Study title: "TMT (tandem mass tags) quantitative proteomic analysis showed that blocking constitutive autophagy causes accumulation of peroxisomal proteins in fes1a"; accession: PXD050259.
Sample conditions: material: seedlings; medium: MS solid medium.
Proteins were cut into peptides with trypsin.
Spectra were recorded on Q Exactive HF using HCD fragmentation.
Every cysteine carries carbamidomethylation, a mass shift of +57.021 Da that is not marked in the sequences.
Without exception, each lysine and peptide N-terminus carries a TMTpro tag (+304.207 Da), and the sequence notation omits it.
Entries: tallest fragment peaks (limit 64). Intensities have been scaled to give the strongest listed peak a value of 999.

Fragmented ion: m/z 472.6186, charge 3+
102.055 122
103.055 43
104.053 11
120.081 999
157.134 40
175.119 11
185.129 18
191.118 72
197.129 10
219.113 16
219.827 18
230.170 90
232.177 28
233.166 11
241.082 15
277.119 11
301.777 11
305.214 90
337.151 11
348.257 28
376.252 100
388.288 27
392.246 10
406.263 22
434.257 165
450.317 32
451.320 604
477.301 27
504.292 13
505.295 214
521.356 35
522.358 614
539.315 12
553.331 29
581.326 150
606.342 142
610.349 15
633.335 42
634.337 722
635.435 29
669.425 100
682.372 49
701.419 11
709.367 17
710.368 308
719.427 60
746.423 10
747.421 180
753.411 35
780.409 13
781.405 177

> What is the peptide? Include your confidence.
EFEALAK
Probability: 0.85
Other candidates: AEEFIAK 0.05; AEEIFAK 0.05
More than one peptide fits the precursor and some of the fragments.

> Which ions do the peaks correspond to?
120.08 is imm. F, 522.36 is y2, 451.32 is y1, 710.37 is b3, 781.41 is b4, 434.26 is b1, 581.33 is b2, 102.06 is imm. E, 305.21 is intact tag, 682.37 is a3, 157.13 is internal AL-CO, 753.41 is a4, 635.44 is y3, 553.33 is a2, 406.26 is a1, 185.13 is internal AL, 277.12 is internal FE

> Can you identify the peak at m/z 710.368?
Ion b3 is the peak at m/z 710.368: the first 3 residues (EFE), charge 1+.

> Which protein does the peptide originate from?
Flavone 3'-O-methyltransferase 1 (OMT1, Q9FK25), residues 332 to 338 (other genes whose proteins hold it: 1).

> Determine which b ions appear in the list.
b1, b2, b3 and b4.

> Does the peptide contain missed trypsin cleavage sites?
Zero.